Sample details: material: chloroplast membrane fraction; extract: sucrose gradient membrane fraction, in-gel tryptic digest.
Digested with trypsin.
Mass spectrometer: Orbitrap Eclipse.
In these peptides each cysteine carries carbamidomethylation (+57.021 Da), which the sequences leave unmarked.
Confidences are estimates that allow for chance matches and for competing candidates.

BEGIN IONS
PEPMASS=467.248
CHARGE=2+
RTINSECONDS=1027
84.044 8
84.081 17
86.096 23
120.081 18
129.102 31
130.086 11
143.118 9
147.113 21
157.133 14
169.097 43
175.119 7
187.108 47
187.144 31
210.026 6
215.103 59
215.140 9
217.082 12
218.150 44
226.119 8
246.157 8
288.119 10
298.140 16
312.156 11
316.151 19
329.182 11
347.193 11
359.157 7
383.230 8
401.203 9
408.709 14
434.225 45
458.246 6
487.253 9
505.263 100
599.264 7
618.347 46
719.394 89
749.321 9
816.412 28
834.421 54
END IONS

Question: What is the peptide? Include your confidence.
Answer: VDTLASEAK [99%]

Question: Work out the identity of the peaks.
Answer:
y1: 147.113
y2: 218.150
y3: 347.193
y4: 434.225
y5: 505.263
y6: 618.347
y7: 719.394
y8: 834.421
b2: 215.103
b3: 316.151
y1-H2O: 129.102
y1-NH3: 130.086
y3-H2O: 329.182
y5-H2O: 487.253
y8-H2O: 816.412
y8-H2O^2: 408.709
b3-H2O: 298.140
a2: 187.108
parent-H2O^2: 458.246
int(TL-CO): 187.144
int(TL): 215.140
int(DT): 217.082
int(ASE): 288.119
int(ASEA): 359.157
int(DTLA): 401.203
imm(E-H2O): 84.044
imm(K-NH3): 84.081
imm(L/I): 86.096

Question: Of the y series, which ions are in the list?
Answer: y1, y2, y3, y4, y5, y6, y7 and y8.